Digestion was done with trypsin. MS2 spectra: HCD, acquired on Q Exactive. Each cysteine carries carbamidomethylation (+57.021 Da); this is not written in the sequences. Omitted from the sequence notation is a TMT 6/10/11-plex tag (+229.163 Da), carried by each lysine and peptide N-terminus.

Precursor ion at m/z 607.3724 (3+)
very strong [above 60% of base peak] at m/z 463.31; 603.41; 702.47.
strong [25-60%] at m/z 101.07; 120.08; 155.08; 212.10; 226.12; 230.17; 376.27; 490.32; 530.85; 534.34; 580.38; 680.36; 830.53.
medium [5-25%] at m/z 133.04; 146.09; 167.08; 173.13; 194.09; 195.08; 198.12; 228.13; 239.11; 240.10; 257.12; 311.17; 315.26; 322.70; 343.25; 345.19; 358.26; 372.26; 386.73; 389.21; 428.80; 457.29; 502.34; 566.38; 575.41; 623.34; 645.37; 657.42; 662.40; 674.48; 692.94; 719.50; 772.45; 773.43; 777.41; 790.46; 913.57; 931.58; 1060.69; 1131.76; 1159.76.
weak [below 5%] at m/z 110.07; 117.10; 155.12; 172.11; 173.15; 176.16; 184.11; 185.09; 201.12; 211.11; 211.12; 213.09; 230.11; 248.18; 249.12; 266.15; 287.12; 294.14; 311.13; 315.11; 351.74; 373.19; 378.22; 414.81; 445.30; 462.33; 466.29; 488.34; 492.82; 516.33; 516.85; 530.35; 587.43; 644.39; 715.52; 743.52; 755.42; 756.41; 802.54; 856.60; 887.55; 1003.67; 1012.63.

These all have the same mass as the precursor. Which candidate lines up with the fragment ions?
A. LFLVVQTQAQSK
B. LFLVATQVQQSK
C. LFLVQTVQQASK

C
A count of matched b and y ions gives 8 for A, 6 for B and 11 for C.

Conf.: near certain, 99%
Matched peaks: Q immonium = 101.07, F immonium = 120.08, int. TV-CO = 173.13, int. TV = 201.12, int. QT-H2O = 212.10, int. VQ = 228.13, int. QT = 230.11, intact tag = 230.17, int. QQ = 257.12, a1 = 315.26, y4-H2O²⁺ = 322.70, b1 = 343.25, y1-H2O = 358.26, y1 = 376.27, y5-H2O²⁺ = 386.73, y2-H2O = 445.30, a2 = 462.33, y2 = 463.31, b2 = 490.32, y3-H2O = 516.33, y3 = 534.34, a3 = 575.41, b3 = 603.41, y4-H2O = 644.39, y4-NH3 = 645.37, y4 = 662.40, a4 = 674.48, b4 = 702.47, y5-H2O = 772.45, y5-NH3 = 773.43, y5 = 790.46, a5 = 802.54, b5 = 830.53, b6-H2O = 913.57, b6 = 931.58, b7-H2O = 1012.63